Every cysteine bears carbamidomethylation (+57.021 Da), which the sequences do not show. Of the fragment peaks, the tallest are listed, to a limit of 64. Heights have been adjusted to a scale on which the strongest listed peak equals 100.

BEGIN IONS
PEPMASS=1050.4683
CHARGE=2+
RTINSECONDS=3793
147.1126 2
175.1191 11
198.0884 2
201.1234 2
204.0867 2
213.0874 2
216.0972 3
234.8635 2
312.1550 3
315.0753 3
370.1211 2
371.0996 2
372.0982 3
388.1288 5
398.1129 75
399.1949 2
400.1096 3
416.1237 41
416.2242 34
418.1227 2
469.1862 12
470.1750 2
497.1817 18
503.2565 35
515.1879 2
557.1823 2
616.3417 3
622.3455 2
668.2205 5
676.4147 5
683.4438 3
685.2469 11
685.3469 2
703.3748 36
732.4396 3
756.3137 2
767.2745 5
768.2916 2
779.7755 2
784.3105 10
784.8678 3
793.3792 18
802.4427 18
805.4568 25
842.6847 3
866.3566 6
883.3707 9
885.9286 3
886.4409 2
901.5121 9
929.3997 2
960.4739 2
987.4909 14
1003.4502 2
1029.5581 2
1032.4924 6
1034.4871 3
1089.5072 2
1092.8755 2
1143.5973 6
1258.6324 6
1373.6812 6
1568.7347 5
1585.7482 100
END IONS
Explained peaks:
  175.1191 y1
  201.1234 int TV
  213.0874 int PD
  312.1550 int VPD
  315.0753 b3
  388.1288 a4
  398.1129 b4-H2O
  399.1949 y4-NH3
  416.1237 b4
  416.2242 y4
  497.1817 b5-H2O
  503.2565 y5
  515.1879 b5
  557.1823 int PDDDN
  616.3417 y6
  685.2469 int PDDDNQ
  703.3748 y7
  784.8678 y15-NH3^2
  793.3792 y15^2
  802.4427 y8
  901.5121 y9
  1029.5581 y10
  1143.5973 y11
  1258.6324 y12
  1373.6812 y13
  1568.7347 y15-NH3
  1585.7482 y15
Proposed peptide: CGN(-nh3)TVPDDDNQVVSLSPGSR (confidence 0.75) or none of these (confidence 0.25)

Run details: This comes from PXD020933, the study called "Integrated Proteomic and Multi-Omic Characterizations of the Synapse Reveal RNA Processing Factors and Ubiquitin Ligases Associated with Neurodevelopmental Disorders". The study's record names Homo sapiens and Mus musculus. Sample details: strain: hiPSC-derived induced neurons; material: induced neurons; time: 3 weeks; extract: postsynaptic density fraction. Protein cleavage by trypsin. Run on Q Exactive, fragmented with HCD.